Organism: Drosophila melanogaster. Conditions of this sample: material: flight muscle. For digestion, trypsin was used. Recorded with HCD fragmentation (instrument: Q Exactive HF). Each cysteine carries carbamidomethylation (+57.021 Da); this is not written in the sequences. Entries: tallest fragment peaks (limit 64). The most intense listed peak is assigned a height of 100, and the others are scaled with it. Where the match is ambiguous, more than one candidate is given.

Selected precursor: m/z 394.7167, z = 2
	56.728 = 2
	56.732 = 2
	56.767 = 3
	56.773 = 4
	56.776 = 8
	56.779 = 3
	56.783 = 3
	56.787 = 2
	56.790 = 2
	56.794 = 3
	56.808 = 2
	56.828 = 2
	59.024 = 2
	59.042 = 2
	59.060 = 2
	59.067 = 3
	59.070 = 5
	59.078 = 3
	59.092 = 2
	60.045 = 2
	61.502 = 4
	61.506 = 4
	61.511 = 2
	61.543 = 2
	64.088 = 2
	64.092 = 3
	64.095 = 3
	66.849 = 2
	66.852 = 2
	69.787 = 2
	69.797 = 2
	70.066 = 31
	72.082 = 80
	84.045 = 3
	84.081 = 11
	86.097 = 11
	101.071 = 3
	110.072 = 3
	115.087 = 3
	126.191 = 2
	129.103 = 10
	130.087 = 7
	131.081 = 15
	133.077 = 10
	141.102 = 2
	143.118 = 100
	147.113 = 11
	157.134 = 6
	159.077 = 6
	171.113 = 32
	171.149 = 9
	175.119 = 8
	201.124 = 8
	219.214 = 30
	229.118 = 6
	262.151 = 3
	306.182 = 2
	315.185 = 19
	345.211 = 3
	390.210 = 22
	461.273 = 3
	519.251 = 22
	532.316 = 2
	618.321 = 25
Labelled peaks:
m/z 175.119: y1 +R
m/z 262.151: y2 +S
m/z 390.210: y3 +Q
m/z 519.251: y4 +E
m/z 618.321: y5 +V
m/z 171.113: b2 +AV
m/z 143.118: a2
m/z 201.124: VE-CO internal
m/z 229.118: VE internal
m/z 60.045: Imm-S
m/z 72.082: Imm-V
m/z 84.045: Imm-E-H2O
m/z 101.071: Imm-Q
Rank 1: AVVEQSR
Confidence: fairly high, 95%
Other possibilities: n/a
Modifications: none
Chemical formula: C32H57N11O12
Theoretical neutral mass: 787.4188 Da
Precursor error: +0.0 ppm
Bonds covered: 5 of 6
Protein: Large ribosomal subunit protein mL49 (mRpL49, Q9VYI3)
Position in protein: 138-144